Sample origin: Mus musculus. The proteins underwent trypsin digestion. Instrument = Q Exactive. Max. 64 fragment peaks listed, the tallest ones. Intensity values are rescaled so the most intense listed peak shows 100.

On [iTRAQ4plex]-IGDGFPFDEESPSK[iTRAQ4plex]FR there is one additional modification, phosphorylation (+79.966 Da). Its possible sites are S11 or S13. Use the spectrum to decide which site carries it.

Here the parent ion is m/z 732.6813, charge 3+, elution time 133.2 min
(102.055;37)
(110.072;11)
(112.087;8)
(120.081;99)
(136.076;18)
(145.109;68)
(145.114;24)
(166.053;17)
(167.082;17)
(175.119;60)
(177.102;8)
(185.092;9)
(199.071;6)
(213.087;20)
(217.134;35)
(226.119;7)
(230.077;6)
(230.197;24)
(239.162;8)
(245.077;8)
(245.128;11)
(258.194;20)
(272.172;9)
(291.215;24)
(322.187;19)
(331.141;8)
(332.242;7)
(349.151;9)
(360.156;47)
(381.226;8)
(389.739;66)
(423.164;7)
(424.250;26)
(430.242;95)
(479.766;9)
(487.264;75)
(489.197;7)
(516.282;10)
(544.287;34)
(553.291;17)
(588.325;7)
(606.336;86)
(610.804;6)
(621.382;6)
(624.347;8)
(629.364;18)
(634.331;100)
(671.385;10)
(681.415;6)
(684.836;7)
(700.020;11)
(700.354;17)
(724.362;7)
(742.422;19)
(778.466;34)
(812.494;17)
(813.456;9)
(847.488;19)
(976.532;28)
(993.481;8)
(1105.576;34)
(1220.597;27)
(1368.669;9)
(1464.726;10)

The modified site is S11, giving [iTRAQ4plex]-IGDGFPFDEES[Phospho]PSK[iTRAQ4plex]FR. On the basis of y5^2 at 389.739, y4 at 681.415 and y5 at 778.466, the site that fits is S11, not S13.

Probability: 99%
Peak identities:
102.055: immonium E
112.087: immonium R-NH3
120.081: immonium F
145.109: cleaved tag
167.082: PS-H2O internal
175.119: y1
185.092: PS internal
217.134: FP-CO internal
230.077: GDG internal
230.197: a1
245.077: DE internal
245.128: FP internal
258.194: b1
322.187: y2
360.156: PFD internal
381.226: y5-NH3^2
389.739: y5^2
424.250: y6-H3PO4^2
430.242: b3
487.264: b4
489.197: PFDE internal
553.291: y8-H3PO4^2
606.336: a5
610.804: y9-H3PO4^2
634.331: b5
681.415: y4
700.020: precursor-H3PO4^3
700.354: precursor-H3PO4^3+i
778.466: y5
847.488: y6-H3PO4
976.532: y7-H3PO4
993.481: b8
1105.576: y8-H3PO4
1220.597: y9-H3PO4
1464.726: y11-H3PO4